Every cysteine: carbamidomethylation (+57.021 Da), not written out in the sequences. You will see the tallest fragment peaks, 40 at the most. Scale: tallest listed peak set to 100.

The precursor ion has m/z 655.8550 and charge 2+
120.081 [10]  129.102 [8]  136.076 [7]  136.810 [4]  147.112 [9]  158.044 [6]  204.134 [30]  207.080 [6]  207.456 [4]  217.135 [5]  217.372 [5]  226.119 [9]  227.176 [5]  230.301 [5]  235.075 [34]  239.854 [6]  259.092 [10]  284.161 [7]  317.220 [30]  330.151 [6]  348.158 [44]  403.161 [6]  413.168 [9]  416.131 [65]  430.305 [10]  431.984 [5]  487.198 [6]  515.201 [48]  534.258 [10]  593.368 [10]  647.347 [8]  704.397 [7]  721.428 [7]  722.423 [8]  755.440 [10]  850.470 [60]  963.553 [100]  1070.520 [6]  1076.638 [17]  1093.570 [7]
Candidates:
1) M(+15.99)SILEQYLLGK, high
Mods: oxidation on M1
Chemical formula: C59H99N13O18S
Mass error: +0.2 ppm
Explained intensity: 64%
Bonds covered: 9 of 10
Source protein: Nucleosome-remodeling factor subunit NURF301 isoform X1 (LOC113508019, A0A7E5X274)
Protein positions: 1066-1076
Observed mass: 1309.695 Da
Fragment ions: y1 147.112; y2 204.134; y3 317.220; y4 430.305; y5 593.368; y6 721.428; y7 850.470; y8 963.553; y9 1076.638; b2 235.075; b3 348.158; y1-H2O 129.102; y6-NH3 704.397; b3-CH4SO 284.161; b3-H2O 330.151; a2 207.080; parent-NH3(2+) 647.347; int IL 227.176; int LEQY 534.258; imm(Y) 136.076

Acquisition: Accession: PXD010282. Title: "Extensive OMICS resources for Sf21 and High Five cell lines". The study's record names Spodoptera frugiperda and Trichoplusia ni. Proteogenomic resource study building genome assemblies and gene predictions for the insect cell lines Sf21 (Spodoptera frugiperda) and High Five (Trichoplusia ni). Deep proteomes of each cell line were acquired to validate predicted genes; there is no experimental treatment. Sample conditions: strain: High Five; material: cells; extract: tryptic peptides, high pH reversed-phase prefractionated; method: MaxQuant Andromeda peak list, HCD FTMS. The proteins had been digested by trypsin. The software merged each recognised isotope cluster into one peak at charge 1.